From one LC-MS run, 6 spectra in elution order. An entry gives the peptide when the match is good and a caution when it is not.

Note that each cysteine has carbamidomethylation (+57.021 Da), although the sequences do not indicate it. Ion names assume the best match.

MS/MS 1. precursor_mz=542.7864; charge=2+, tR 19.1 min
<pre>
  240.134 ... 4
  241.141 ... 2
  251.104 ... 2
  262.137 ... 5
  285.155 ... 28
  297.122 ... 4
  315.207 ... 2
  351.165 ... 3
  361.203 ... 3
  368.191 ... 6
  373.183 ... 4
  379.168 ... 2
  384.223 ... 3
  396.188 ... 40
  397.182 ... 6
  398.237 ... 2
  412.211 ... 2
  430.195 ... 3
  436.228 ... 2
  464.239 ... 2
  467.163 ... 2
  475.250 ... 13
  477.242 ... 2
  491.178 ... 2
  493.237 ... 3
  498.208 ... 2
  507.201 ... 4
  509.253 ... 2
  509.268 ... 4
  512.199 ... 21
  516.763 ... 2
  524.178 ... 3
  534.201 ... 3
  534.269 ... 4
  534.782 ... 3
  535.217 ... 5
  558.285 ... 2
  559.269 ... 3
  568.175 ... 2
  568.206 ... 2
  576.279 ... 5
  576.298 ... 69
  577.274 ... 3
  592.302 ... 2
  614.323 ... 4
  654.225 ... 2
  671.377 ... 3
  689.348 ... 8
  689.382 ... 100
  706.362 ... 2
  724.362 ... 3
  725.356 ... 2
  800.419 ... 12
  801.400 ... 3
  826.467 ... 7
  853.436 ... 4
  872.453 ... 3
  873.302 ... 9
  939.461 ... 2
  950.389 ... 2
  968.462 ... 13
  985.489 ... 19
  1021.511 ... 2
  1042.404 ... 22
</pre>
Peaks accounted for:
689.382: y6
576.298: y5
396.188: b4
985.489: y9
475.250: y4
968.462: y9-NH3
800.419: y7-NH3
368.191: a4
262.137: y2
240.134: a3
509.268: b5
534.269: p-NH3++
724.362: b7
559.269: y5-NH3
671.377: y6-H2O
430.195: int. TNVD
436.228: y8-NH3++
558.285: y5-H2O
592.302: b6-H2O
Leading candidate: VD[-18.0106]AQITNVDK [80%]
Observed mass: 1083.558 Da

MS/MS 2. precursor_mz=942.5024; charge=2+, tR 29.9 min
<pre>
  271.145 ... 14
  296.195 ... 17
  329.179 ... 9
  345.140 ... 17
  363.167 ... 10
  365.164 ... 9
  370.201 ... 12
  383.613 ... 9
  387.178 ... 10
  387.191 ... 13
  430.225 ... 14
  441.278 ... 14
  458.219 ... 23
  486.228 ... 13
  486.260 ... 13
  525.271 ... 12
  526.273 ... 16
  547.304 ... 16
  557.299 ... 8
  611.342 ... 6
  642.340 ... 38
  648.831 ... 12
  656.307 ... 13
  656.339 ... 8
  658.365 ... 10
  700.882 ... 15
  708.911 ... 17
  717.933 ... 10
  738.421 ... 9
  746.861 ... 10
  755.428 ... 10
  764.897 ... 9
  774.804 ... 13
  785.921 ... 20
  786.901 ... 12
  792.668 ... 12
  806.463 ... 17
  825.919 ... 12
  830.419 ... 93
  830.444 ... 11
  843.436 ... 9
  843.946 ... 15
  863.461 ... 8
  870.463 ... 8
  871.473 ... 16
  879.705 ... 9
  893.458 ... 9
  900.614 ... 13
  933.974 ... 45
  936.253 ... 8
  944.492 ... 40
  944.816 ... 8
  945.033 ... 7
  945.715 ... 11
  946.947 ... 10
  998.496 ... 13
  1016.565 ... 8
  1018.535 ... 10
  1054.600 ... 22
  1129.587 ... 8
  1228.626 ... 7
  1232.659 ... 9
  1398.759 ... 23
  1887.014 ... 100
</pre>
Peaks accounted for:
830.419: y7
933.974: p-NH3++
1398.759: y13
1054.600: b11
785.921: y15++
345.140: int. DTAG
547.304: y4
486.260: b5
998.496: y9-NH3
387.191: int. VDTA
656.307: int. PGEIVC
525.271: b6-H2O
755.428: b8
843.436: y16++
1129.587: y10
1228.626: y11
Leading candidate: VVDTAGIVNGKPGEIVCR [85%]
Modified residues: only the fixed ones; Formula: C80H138N24O26S; Theoretical neutral mass: 1882.9935 Da; Mass error: -1.7 ppm; Matched intensity: 33%; Bond coverage: 7 of 17; Protein: TonB-dependent outer membrane receptor ChvT (chvT, A0A0H3CCA6); Observed mass: 1882.990 Da

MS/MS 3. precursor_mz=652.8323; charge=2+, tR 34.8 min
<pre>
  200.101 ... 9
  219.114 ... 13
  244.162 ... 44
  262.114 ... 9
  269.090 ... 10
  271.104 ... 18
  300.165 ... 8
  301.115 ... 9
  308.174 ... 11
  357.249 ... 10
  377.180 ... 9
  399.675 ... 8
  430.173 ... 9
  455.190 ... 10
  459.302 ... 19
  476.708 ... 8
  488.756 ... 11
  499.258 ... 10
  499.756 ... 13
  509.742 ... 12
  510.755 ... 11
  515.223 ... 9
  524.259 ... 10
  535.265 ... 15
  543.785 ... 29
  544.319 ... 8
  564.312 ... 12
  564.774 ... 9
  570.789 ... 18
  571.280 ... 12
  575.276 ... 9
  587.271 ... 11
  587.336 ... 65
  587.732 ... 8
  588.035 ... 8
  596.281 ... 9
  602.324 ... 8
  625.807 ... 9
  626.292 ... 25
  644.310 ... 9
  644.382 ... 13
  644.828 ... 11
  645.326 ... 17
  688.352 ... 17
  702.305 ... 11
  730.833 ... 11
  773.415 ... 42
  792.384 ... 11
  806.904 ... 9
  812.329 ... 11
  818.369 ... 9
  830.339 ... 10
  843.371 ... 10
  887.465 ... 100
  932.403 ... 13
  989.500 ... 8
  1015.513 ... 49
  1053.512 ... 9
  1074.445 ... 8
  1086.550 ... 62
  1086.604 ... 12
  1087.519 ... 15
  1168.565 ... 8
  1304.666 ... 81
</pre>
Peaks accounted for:
887.465: y7
587.336: y5
1086.550: y9
1015.513: y8
244.162: y2
773.415: y6
543.785: y9++
570.789: y10-NH3++
535.265: y9-NH3++
499.756: y8-NH3++
219.114: b2
357.249: y3
830.339: b7-NH3
499.258: y8-H2O++
644.310: p-NH3++
515.223: b5-NH3
200.101: int. AQ
430.173: int. NWE
Leading candidate: FAAQNWETLPK [99%]
Modified residues: none; Formula: C61H89N15O17; Theoretical neutral mass: 1303.6561 Da; Mass error: -4.6 ppm; Matched intensity: 47%; Bond coverage: 7 of 10; Protein: Histidine--tRNA ligase (hisS, Q9A2P3); Observed mass: 1303.650 Da

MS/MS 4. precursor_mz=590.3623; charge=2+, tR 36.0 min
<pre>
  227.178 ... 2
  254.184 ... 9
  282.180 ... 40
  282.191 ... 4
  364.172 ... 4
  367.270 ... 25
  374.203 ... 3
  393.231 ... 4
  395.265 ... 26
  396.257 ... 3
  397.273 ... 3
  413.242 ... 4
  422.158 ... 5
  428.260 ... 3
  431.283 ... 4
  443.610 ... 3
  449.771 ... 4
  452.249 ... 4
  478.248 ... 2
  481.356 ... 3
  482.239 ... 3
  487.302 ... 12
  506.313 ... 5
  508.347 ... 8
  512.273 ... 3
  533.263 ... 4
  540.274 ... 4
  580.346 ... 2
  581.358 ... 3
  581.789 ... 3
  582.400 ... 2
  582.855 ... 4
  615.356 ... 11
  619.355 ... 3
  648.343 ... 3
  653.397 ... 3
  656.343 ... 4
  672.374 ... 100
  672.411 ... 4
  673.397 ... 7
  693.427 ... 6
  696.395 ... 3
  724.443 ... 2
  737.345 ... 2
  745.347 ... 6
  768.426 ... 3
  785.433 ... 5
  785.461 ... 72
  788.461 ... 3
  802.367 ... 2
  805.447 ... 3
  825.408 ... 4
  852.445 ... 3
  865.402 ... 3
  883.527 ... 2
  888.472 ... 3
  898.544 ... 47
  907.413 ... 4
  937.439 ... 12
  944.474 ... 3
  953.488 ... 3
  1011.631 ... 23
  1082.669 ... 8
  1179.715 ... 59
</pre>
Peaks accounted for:
672.374: y7
785.461: y8
1179.715: p
898.544: y9
282.180: b3
395.265: b4
367.270: a4
1011.631: y10
487.302: y5
615.356: y6
254.184: a3
508.347: b5
1082.669: y11
693.427: b7
506.313: y10++
393.231: y8++
449.771: y9++
581.358: p-H2O++
768.426: y8-NH3
Leading candidate: PAIIIGQGALAR [99%]
Modified residues: none; Formula: C53H94N16O14; Theoretical neutral mass: 1178.7135 Da; Mass error: -3.0 ppm; Matched intensity: 75%; Bond coverage: 7 of 11; Protein: NADH-quinone oxidoreductase (nuoG, A0A0H3C8S6); Observed mass: 1178.710 Da

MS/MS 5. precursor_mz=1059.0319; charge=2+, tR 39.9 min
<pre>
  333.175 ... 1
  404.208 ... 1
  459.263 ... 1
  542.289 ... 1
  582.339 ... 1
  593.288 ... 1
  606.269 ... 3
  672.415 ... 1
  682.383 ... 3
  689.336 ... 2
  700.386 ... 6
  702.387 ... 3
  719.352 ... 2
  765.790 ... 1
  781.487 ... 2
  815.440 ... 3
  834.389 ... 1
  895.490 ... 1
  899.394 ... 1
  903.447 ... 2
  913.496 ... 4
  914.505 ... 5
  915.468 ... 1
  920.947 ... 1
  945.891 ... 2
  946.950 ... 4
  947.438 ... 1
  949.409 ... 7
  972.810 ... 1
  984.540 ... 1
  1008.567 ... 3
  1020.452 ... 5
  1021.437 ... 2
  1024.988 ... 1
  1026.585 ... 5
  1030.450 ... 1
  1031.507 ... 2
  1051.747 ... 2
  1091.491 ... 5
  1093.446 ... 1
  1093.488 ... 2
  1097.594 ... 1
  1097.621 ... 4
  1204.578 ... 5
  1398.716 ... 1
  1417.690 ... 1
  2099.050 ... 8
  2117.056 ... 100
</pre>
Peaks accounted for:
2117.056: p
949.409: y9
700.386: b7
1026.585: b10
1020.452: y10
1204.578: y12
1091.491: y11
913.496: b9
1097.621: b11
606.269: y6
1008.567: b10-H2O
682.383: b7-H2O
719.352: y7
895.490: b9-H2O
1398.716: b14
404.208: y4
834.389: y8
1417.690: y14
Leading candidate: IISESGLNVIAAN[+0.9840]DLSDGAEK [90%]
Modified residues: deamidation on N13; Formula: C89H149N23O36; Theoretical neutral mass: 2116.0536 Da; Mass error: -2.0 ppm; Matched intensity: 73%; Bond coverage: 9 of 20; Protein: Succinate--CoA ligase [ADP-forming] subunit beta (sucC, B8GYZ1); Observed mass: 2116.049 Da

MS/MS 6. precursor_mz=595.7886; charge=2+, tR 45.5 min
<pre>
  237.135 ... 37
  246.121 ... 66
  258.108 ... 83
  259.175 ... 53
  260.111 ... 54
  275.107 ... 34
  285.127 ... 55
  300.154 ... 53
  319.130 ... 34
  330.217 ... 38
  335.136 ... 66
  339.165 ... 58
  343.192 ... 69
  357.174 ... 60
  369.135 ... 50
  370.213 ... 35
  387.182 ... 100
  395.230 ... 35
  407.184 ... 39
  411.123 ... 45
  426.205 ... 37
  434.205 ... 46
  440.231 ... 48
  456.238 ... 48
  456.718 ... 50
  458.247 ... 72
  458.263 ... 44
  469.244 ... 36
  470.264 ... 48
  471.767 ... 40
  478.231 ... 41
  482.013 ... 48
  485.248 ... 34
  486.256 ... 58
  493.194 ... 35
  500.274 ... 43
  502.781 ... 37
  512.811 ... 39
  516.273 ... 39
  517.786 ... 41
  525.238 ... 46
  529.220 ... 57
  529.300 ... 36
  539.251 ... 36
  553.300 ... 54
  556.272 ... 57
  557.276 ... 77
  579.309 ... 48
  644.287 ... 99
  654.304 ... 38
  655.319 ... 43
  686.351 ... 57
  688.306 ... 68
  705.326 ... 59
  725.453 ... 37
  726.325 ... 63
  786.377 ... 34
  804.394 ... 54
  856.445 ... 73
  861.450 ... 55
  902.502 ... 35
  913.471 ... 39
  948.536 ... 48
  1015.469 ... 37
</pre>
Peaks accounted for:
387.182: b4
856.445: b9
688.306: y7-NH3
335.136: y3
705.326: y7
486.256: b5
804.394: y8
458.263: a5
913.471: b10
654.304: b7-H2O
786.377: y8-H2O
Leading candidate: GDTLVDAAIGQM [40%]
Observed mass: 1189.563 Da

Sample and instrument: Species of origin: Caulobacter vibrioides NA1000. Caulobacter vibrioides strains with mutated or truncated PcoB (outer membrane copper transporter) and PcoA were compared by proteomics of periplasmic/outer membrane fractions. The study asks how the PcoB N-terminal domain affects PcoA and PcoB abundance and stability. Experimental condition: strain: NA1000; medium: PYE. The proteins had been digested by trypsin. Measurements were performed with timsTOF Pro as the instrument.